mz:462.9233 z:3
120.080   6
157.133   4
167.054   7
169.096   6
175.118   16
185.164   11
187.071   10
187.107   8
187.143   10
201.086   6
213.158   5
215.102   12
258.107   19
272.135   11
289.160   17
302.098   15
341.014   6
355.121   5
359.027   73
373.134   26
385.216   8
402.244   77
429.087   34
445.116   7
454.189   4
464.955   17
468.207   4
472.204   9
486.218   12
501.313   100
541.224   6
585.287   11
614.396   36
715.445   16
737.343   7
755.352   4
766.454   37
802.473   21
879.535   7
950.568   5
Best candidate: VDGEALSTLVLNR
Estimated probability: 0.99
Next best: none
Modified residues: none
Elemental formula: C59H103N17O21
Explained intensity: 64%
Measured neutral mass: 1385.748 Da
Order taken from the database: V1-D2, G3-A5
Identified fragments:
- y1+, 175.118
- int. LV-CO, 185.164
- int. GE, 187.071
- a2+, 187.107
- int. EA, 201.086
- int. LV, 213.158
- b2+, 215.102
- int. GEA, 258.107
- y2-NH3+, 272.135
- y2+, 289.160
- int. DGE, 302.098
- int. DGEA, 373.134
- y3-NH3+, 385.216
- y3+, 402.244
- b5-H2O+, 454.189
- b5+, 472.204
- y4+, 501.313
- b6+, 585.287
- y5+, 614.396
- y6+, 715.445
- b8-H2O+, 755.352
- y7+, 802.473

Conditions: Biological source: Homo sapiens. Tandem mass spectra were obtained by HCD.